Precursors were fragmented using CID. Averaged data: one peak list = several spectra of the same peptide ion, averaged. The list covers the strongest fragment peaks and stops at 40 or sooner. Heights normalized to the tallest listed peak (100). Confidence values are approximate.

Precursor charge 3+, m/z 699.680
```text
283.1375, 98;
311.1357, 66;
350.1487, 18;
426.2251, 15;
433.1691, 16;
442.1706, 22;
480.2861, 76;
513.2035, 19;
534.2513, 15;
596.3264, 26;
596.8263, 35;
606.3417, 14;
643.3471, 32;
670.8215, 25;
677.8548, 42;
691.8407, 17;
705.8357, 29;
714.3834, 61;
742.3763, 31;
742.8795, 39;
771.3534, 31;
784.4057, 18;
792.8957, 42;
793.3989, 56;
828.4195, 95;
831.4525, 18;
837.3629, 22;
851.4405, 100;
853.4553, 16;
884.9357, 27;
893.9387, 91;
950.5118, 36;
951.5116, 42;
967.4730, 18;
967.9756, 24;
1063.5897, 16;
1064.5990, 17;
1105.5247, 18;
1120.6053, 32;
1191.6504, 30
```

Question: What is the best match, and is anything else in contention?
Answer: YFMATEYAGLVHAYPHVK (confidence 0.99)

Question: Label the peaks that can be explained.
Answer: y4 at 480.2861, y5 at 643.3471, y6 at 714.3834, y7 at 851.4405, y7++ at 426.2251, y8 at 950.5118, y9 at 1063.5897, y10 at 1120.6053, y11 at 1191.6504, y11++ at 596.3264, y12++ at 677.8548, y13++ at 742.3763, y14++ at 792.8957, y15++ at 828.4195, y16++ at 893.9387, y17++ at 967.4730, b2 at 311.1357, b3 at 442.1706, b4 at 513.2035, y16-H2O++ at 884.9357, a2 at 283.1375, internal FMA at 350.1487, internal MATE at 433.1691, y11++ isotope at 596.8263, y13++ isotope at 742.8795, y14++ isotope at 793.3989, y8 isotope at 951.5116, y17++ isotope at 967.9756, y9 isotope at 1064.5990

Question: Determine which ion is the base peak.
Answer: m/z 851.4405 is y7: the last 7 residues (HAYPHVK), charge 1+.